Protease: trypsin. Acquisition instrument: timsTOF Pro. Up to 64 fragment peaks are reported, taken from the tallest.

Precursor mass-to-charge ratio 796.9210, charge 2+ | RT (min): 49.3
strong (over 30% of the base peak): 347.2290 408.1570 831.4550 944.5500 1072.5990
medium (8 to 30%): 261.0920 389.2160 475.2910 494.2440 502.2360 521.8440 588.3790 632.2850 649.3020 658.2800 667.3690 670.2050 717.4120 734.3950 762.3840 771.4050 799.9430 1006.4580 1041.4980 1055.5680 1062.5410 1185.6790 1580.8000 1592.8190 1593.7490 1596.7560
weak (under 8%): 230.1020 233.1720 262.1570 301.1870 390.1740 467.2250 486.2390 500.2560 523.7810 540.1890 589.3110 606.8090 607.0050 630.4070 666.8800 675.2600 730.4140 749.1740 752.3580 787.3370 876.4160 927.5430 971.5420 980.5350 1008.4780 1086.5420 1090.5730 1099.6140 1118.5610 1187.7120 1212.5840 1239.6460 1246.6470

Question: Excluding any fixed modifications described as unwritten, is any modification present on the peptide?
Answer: No, nothing to report.

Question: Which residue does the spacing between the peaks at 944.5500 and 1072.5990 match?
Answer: Taking the difference yields 128.0490, in agreement with glutamine (Q), residue mass 128.0586.

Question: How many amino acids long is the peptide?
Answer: Its length is 13 residues.

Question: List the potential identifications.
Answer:
- MEFLQLNELQLSK: very strong, 99%

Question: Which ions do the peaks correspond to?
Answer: y8 = 944.5500 | y9 = 1072.5990 | b3 = 408.1570 | y7 = 831.4550 | y3 = 347.2290 | b5 = 649.3020 | internal FLQ = 389.2160 | b2 = 261.0920 | y6 = 717.4120 | y9-NH3 = 1055.5680 | y5 = 588.3790 | y10 = 1185.6790 | b5-NH3 = 632.2850 | y4 = 475.2910 | a6 = 734.3950 | b6 = 762.3840 | b7 = 876.4160 | y11^2 = 666.8800 | b9 = 1118.5610

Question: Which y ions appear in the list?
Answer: y3, y4, y5, y6, y7, y8, y9, y10 and y11.

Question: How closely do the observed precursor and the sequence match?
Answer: Error in ppm: -0.3 (calculated m/z 796.9213).